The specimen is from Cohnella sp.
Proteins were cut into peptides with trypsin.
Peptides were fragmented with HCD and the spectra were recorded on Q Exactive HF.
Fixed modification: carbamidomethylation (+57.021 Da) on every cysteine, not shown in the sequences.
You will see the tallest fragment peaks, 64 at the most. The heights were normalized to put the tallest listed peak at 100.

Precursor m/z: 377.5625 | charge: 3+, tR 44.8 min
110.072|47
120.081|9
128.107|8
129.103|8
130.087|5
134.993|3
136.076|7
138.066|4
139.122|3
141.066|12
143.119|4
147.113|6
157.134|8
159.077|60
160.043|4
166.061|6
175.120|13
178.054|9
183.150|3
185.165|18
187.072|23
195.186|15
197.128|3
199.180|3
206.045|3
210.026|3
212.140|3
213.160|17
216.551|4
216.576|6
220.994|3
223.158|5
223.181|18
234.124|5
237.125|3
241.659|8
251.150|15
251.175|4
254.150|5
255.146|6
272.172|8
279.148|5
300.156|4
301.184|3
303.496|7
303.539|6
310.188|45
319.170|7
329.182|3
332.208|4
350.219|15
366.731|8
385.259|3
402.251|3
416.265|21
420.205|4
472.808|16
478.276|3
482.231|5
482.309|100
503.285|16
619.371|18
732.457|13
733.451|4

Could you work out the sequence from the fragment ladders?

The precursor at m/z 377.5625, charge 3+, has a neutral mass of 1129.666 Da.

y series from the C-terminal end, starting value H2O + H+ (19.018):
y1 175.120: +156.102 = R
y2 272.172: +97.052 = P
y3 385.259: +113.087 = L/I
y4 482.309: +97.050 = P
y5 619.371: +137.062 = H
y6 732.457: +113.086 = L/I
Last y ion to MH+: 398.22 = an unassigned stretch

The b ions, taken from the N-terminus, build up from a proton (1.007):
b ion 187.072: +186.065 = a gap, perhaps W, or A + D, or E + G
b ion 300.156: +113.084 = L/I

Between the cleavages of b 300.156 and y 732.457, by the precursor mass: 99.07 = V

Sequence with mass gaps: <gap 186.065>LVLHPLPR. Read L as L or I.

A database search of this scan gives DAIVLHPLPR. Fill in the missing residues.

186.065 Da is DA, whose residues add up to 186.064.
Calculated mass 1129.661 Da; observed 1129.666 Da.

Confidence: 99%
Fragment matches: {"y(4)": 482.309, "a(2)": 159.077, "Imm-H": 110.072, "y(5)++": 310.188, "b(2)": 187.072, "y(7)++": 416.265, "int. IV-CO": 185.165, "y(5)": 619.371, "int. IV": 213.160, "y(8)++": 472.808, "int. VLH": 350.219, "int. LH": 251.150, "y(6)": 732.457, "y(1)": 175.120, "y(4)++": 241.659, "y(6)++": 366.731, "y(2)": 272.172, "y(2)-NH3": 255.146, "int. LH-CO": 223.158, "b(3)": 300.156, "y(3)": 385.259}